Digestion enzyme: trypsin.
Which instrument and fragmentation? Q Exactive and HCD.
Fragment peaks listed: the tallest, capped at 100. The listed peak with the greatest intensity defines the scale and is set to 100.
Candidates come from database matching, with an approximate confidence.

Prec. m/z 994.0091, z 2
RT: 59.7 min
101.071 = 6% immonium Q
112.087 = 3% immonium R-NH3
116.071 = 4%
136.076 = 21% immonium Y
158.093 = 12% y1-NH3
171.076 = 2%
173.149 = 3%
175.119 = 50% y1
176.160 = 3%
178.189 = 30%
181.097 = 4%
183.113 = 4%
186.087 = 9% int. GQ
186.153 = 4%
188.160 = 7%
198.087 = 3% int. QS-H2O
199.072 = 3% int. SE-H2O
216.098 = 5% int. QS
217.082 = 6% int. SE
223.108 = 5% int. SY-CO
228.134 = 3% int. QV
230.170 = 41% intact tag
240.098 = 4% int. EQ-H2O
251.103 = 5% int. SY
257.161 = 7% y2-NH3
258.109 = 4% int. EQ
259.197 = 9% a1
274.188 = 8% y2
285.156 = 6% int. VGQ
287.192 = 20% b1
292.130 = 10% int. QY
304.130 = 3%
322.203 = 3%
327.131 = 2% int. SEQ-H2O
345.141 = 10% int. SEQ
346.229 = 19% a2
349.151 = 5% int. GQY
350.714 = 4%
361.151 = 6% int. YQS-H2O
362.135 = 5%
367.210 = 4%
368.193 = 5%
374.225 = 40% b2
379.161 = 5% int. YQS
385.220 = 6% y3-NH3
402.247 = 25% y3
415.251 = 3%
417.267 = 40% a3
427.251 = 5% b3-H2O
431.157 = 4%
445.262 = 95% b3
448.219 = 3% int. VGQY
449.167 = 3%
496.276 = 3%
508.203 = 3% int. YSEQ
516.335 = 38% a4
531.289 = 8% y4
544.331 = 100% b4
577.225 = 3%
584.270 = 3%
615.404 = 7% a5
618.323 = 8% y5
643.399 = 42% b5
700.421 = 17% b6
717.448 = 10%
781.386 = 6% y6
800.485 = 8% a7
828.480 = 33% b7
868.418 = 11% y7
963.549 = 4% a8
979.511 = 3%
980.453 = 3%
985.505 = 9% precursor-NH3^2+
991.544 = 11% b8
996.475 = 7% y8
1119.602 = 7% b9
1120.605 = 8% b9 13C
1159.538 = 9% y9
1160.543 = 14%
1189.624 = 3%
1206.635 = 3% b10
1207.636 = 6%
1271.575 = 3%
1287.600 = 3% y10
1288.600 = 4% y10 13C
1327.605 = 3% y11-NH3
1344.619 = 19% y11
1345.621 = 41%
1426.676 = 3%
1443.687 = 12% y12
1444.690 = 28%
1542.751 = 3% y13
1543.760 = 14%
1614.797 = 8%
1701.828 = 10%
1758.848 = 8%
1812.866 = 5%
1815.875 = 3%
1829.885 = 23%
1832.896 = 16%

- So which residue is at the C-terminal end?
  Arginine, R.

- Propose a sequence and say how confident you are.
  {"(tmt)-GSAVVGQYQSYSEQVR": "near certain, 99%"}

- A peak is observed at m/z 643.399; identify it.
  What appears at m/z 643.399 is b5, namely the first 5 residues (GSAVV), charge 1+.

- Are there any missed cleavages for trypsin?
  No.

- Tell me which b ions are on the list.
  b1, b2, b3, b4, b5, b6, b7, b8, b9 and b10.

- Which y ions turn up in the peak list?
  y1, y2, y3, y4, y5, y6, y7, y8, y9, y10, y11, y12 and y13.